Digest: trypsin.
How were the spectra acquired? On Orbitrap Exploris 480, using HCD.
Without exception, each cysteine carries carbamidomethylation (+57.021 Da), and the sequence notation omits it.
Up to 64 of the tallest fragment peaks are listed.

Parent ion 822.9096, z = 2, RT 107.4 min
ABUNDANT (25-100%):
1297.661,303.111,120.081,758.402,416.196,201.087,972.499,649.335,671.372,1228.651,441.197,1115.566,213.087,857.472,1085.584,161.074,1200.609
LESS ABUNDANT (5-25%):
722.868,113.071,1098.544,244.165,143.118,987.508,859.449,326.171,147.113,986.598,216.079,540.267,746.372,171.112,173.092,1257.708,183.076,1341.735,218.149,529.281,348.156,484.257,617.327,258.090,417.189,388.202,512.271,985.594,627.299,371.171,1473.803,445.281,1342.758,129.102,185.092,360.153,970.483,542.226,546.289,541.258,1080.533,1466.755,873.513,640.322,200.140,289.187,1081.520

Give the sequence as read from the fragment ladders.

Neutral mass 1643.805 Da (precursor m/z 822.9096, 2+).

The y series is read from the C-terminus and starts from water plus a proton (19.018):
y1 147.113: +128.095 = K
y2 218.149: +71.036 = A
y4 445.281: +227.132 = possibly A + R, or L/I + N, or Q + V
y6 671.372: +226.091 = possibly E + P
y7 758.402: +87.030 = S
y8 857.472: +99.070 = V
y9 972.499: +115.027 = D
y10 1085.584: +113.085 = L/I
y11 1200.609: +115.025 = D
y12 1297.661: +97.052 = P
Between the last y ion and the whole peptide (MH+): 347.15 = a gap (residues unknown)

b-ion ladder, read starting at the N-terminus, from a single proton (1.007):
b2 201.087: +200.080 = possibly A + E
b3 348.156: +147.069 = F

These singly charged ions give only part of the sequence: <gap 200.080>FPDLDVS<gap 226.091><gap 227.132>AK. L stands for leucine or isoleucine, which have the same mass.

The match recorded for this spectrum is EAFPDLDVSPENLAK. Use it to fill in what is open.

Gap 200.080 -> EA (200.080)
Gap 226.091 -> PE (226.095)
Gap 227.132 -> NL (227.127)
Its calculated mass is 1643.804 Da, and the precursor gives 1643.805.

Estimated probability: 0.99
Fragment ions:
120.08  imm(F)
129.10  y1-H2O
147.11  y1
173.09  a2
183.08  b2-H2O
185.09  int(SP)
200.14  y2-H2O
201.09  b2
213.09  int(PD)
218.15  y2
326.17  int(PDL)
348.16  b3
360.15  int(FPD)
441.20  int(PDLD)
445.28  y4
540.27  int(PDLDV)
542.23  b5-H2O
627.30  int(PDLDVS)
649.34  y12++
671.37  y6
722.87  y13++
758.40  y7
857.47  y8
972.50  y9
1085.58  y10
1200.61  y11
1297.66  y12